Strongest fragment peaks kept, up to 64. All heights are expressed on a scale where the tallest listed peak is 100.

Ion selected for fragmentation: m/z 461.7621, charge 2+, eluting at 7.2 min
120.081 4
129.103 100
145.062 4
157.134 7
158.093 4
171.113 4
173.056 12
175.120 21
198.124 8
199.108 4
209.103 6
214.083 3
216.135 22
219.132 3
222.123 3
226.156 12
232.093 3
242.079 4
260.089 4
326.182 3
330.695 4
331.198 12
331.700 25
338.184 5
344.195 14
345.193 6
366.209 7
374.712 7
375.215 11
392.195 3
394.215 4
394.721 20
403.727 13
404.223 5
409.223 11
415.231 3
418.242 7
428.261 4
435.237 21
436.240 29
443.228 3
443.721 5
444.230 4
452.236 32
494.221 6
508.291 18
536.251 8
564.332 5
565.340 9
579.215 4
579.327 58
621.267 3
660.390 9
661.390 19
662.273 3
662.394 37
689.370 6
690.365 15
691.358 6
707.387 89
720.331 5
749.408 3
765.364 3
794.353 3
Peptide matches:
1) SKQAVAYR 99%
PTMs: none
Calculated monoisotopic mass: 921.5032 Da
Precursor mass error: +7.0 ppm
Share of listed intensity explained: 36%
Bond coverage: 7 of 7
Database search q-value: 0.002
Neutral mass: 921.510 Da
Cleavage: one end was not made by the enzyme
Fragment annotation: 175.120 [y1] | 338.184 [y2] | 409.223 [y3] | 508.291 [y4] | 579.327 [y5] | 707.387 [y6] | 418.242 [y7++] | 216.135 [b2] | 344.195 [b3] | 415.231 [b4] | 158.093 [y1-NH3] | 392.195 [y3-NH3] | 690.365 [y6-NH3] | 198.124 [b2-H2O] | 199.108 [b2-NH3] | 326.182 [b3-H2O]

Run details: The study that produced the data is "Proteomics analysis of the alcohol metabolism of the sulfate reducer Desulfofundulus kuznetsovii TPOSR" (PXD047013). organism=Desulfofundulus sp. TPOSR. Conditions of this sample: strain: TPOSR (DSM 110707); genome: GCF_011393055.1; material: cells; treatment: methanol (20 mM) as electron donor; time: mid-exponential phase. For digestion, trypsin was used. Spectra were recorded on Orbitrap Exploris 480 using HCD fragmentation.